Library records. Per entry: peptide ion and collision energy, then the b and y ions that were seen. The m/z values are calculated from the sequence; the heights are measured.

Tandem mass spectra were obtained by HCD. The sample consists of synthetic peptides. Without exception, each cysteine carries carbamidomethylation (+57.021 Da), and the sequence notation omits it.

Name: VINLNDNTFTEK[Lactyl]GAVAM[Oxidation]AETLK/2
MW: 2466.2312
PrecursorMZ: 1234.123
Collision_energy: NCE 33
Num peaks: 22
147.113 13 y1+
213.160 39 b2+
260.197 9 y2+
327.203 100 b3+
361.245 24 y3+
440.287 12 b4+
490.287 15 y4+
554.330 4 b5+
561.324 26 y5+
669.357 9 b6+
708.360 21 y6+
779.397 43 y7+
783.400 5 b7+
878.465 19 y8+
884.447 4 b8+
949.502 5 y9+
1006.524 46 y10+
1206.640 23 y11+
1335.682 14 y12+
1436.730 18 y13+
1583.799 13 y14+
1798.889 6 y16+

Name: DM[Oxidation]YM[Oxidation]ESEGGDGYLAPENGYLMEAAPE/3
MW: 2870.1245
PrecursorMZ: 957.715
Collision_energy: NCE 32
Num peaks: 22
148.060 2 y1+
245.113 100 y2+
263.070 2 b2+
316.150 12 y3+
387.187 1 y4+
426.133 3 b3+
573.168 4 b4+
702.211 4 b5+
789.243 1 b6+
918.286 2 b7+
975.307 1 b8+
980.439 1 y9+
1032.328 1 b9+
1094.482 1 y10+
1147.355 1 b10+
1204.377 3 b11+
1223.525 1 y11+
1320.578 1 y12+
1367.440 2 b12+
1391.615 1 y13+
1504.699 1 y14+
1551.561 1 b14+

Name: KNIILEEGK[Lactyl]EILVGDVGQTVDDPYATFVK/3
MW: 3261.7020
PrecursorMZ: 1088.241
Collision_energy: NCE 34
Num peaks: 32
147.113 17 y1+
197.128 5 y3++
246.181 10 y2+
356.224 15 b6++
356.229 15 b3+
393.250 16 y3+
469.313 28 b4+
494.297 23 y4+
549.314 5 b9++
565.334 14 y5+
582.397 23 b5+
613.835 23 b10++
670.377 13 b11++
711.440 14 b6+
728.398 4 y6+
825.451 100 y7+
840.483 17 b7+
856.412 7 y16++
940.477 17 y8+
1019.031 11 y19++
1055.504 32 y9+
1083.552 48 y20++
1097.620 20 b9+
1154.573 32 y10+
1226.663 57 b10+
1255.620 28 y11+
1339.747 35 b11+
1440.701 28 y13+
1452.831 20 b12+
1551.899 13 b13+
1711.817 11 y16+
1723.948 7 b15+

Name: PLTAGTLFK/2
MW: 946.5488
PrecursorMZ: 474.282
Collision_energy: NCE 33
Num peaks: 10
147.113 100 y1+
211.144 32 b2+
294.181 40 y2+
312.192 12 b3+
407.265 19 y3+
508.313 5 y4+
565.334 16 y5+
636.372 29 y6+
737.419 75 y7+
850.503 40 y8+

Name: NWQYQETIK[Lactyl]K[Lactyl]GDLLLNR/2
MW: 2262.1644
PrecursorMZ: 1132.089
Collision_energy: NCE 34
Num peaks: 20
175.119 26 y1+
289.162 24 y2+
301.130 41 b2+
402.246 36 y3+
429.188 68 b3+
515.330 21 y4+
592.251 15 b4+
600.851 3 y9++
628.414 76 y5+
720.310 3 b5+
743.441 7 y6+
800.462 89 y7+
1000.579 72 y8+
1200.695 100 y9+
1313.779 39 y10+
1414.826 59 y11+
1543.869 52 y12+
1671.928 36 y13+
1834.991 41 y14+
1963.049 6 y15+

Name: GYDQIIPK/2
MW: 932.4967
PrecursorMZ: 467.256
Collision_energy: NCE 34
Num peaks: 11
147.113 35 y1+
221.092 13 b2+
244.166 100 y2+
336.119 6 b3+
357.250 11 y3+
464.178 2 b4+
470.334 2 y4+
577.262 5 b5+
598.392 4 y5+
690.346 6 b6+
713.419 10 y6+

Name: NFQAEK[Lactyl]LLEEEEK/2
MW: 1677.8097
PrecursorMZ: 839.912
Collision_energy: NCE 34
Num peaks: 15
147.113 38 y1+
262.119 43 b2+
276.155 27 y2+
390.177 73 b3+
405.198 18 y3+
461.214 15 b4+
534.241 55 y4+
663.283 66 y5+
776.367 60 y6+
790.373 6 b6+
889.451 73 y7+
1089.567 49 y8+
1218.610 43 y9+
1289.647 100 y10+
1417.706 30 y11+

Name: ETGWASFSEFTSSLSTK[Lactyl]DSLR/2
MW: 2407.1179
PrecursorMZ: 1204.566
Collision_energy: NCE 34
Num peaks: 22
175.119 53 y1+
231.098 6 b2+
288.119 14 b3+
288.203 9 y2+
375.235 67 y3+
474.198 8 b4+
490.262 15 y4+
545.235 13 b5+
632.267 13 b6+
690.378 16 y5+
791.426 21 y6+
878.458 53 y7+
991.542 30 y8+
1078.574 43 y9+
1165.606 63 y10+
1266.654 94 y11+
1413.722 96 y12+
1542.765 38 y13+
1629.797 100 y14+
1776.865 33 y15+
1863.897 50 y16+
1934.934 22 y17+

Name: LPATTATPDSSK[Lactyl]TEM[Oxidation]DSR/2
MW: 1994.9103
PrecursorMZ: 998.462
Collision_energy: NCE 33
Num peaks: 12
175.119 25 y1+
211.144 56 b2+
262.151 100 y2+
282.181 23 b3+
377.178 12 y3+
383.229 22 b4+
555.314 22 b6+
670.785 11 y11++
754.304 14 y6+
1128.484 28 y9+
1340.563 75 y11+
1441.611 28 y12+

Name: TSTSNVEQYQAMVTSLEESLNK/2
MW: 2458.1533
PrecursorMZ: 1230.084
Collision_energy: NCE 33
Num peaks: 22
147.113 22 y1+
189.087 23 b2+
261.156 34 y2+
290.135 7 b3+
374.240 12 y3+
461.272 50 y4+
491.210 7 b5+
590.278 31 b6+
590.314 20 y5+
719.357 30 y6+
832.441 29 y7+
919.473 55 y8+
1010.443 11 b9+
1020.521 100 y9+
1119.589 60 y10+
1209.538 13 b11+
1250.630 46 y11+
1321.667 57 y12+
1449.725 32 y13+
1612.789 37 y14+
1869.854 23 b17+
1869.890 23 y16+

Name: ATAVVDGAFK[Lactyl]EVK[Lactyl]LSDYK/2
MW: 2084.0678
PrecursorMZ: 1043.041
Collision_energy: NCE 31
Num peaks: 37
147.113 14 y1+
173.092 14 b2+
244.129 72 b3+
310.176 38 y2+
343.198 100 b4+
425.203 16 y3+
442.266 19 b5+
512.235 45 y4+
557.293 10 b6+
614.314 7 b7+
625.319 41 y5+
627.335 3 y9++
685.352 12 b8+
700.869 3 y10++
736.388 1 y11++
764.898 1 y12++
822.412 1 y13++
825.435 37 y6+
832.420 5 b9+
871.946 1 y14++
888.457 1 b16++
921.480 1 y15++
924.504 21 y7+
1032.536 4 b10+
1053.546 32 y8+
1161.579 3 b11+
1253.662 32 y9+
1260.647 2 b12+
1400.731 37 y10+
1460.763 2 b13+
1471.768 10 y11+
1528.789 27 y12+
1573.847 1 b14+
1643.816 39 y13+
1660.879 1 b15+
1742.885 20 y14+
1841.953 1 y15+

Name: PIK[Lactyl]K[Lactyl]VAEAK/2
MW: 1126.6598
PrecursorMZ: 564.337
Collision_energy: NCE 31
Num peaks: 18
147.113 69 y1+
211.144 30 b2+
218.150 75 y2+
306.192 2 b4++
347.193 16 y3+
359.211 3 y6++
391.245 12 b6++
418.230 38 y4+
459.269 9 y7++
515.811 10 y8++
517.298 31 y5+
710.445 24 b5+
717.414 38 y6+
781.482 16 b6+
910.524 7 b7+
917.530 100 y7+
981.562 4 b8+
1030.614 17 y8+

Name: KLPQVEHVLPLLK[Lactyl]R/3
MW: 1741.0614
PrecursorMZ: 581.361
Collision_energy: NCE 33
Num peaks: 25
175.119 14 y1+
242.186 7 b2+
349.732 19 y5++
375.235 3 y2+
406.274 3 y6++
416.737 33 b7++
466.272 9 b8++
488.319 8 y3+
522.814 2 b9++
524.337 5 y8++
601.403 8 y4+
638.393 4 y10++
695.409 7 b6+
698.456 100 y5+
702.422 2 y11++
750.948 49 y12++
807.490 7 y13++
811.540 36 y6+
832.468 20 b7+
910.608 16 y7+
931.536 5 b8+
1044.620 2 b9+
1047.667 12 y8+
1176.710 6 y9+
1275.778 7 y10+